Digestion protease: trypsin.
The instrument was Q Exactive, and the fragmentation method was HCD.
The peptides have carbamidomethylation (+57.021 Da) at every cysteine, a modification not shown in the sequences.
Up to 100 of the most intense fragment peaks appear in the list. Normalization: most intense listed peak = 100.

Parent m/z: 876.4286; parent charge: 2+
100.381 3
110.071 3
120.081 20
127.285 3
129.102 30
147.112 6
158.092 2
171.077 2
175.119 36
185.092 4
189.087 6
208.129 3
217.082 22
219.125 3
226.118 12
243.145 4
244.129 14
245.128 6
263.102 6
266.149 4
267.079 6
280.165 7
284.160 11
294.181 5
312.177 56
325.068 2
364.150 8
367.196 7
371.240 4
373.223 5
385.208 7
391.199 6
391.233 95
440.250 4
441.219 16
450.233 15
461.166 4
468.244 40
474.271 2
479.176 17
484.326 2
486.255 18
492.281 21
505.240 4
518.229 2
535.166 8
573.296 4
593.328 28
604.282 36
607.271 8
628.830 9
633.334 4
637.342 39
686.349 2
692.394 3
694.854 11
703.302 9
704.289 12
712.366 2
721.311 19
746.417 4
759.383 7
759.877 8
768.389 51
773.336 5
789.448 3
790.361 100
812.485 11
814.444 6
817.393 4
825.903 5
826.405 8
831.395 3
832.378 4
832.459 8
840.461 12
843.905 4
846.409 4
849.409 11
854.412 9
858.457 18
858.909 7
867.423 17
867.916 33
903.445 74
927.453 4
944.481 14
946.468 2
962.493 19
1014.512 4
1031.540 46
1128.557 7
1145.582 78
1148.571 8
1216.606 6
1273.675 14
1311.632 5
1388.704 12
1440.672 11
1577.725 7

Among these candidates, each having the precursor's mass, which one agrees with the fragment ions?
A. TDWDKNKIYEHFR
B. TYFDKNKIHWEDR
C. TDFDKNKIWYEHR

Pick C, TDFDKNKIWYEHR.

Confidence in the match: 99%
Peaks accounted for: 110.071 = Imm-H, 120.081 = Imm-F, 158.092 = y1-NH3, 175.119 = y1, 189.087 = a2, 217.082 = b2, 243.145 = internal KN, 244.129 = internal DK, 263.102 = internal DF, 312.177 = y2, 364.150 = b3, 371.240 = internal KNK, 391.199 = internal FDK, 441.219 = y3, 461.166 = b4-H2O, 479.176 = b4, 484.326 = internal KNKI, 505.240 = internal FDKN, 573.296 = y8(2+), 604.282 = y4, 607.271 = b5, 628.830 = y9-NH3(2+), 637.342 = y9(2+), 686.349 = y10-NH3(2+), 694.854 = y10(2+), 703.302 = b6-H2O, 704.289 = b6-NH3, 721.311 = b6, 759.383 = y11-H2O(2+), 759.877 = y11-NH3(2+), 768.389 = y11(2+), 773.336 = y5-NH3, 790.361 = y5, 817.393 = y12-NH3(2+), 825.903 = y12(2+), 826.405 = y12(2+) iso1, 831.395 = b7-H2O, 832.378 = b7-NH3, 849.409 = b7, 867.423 = prec-H2O(2+), 867.916 = prec-NH3(2+), 903.445 = y6, 944.481 = b8-H2O, 962.493 = b8, 1014.512 = y7-NH3, 1031.540 = y7, 1128.557 = y8-NH3, 1145.582 = y8, 1148.571 = b9, 1273.675 = y9, 1311.632 = b10, 1388.704 = y10, 1440.672 = b11, 1577.725 = b12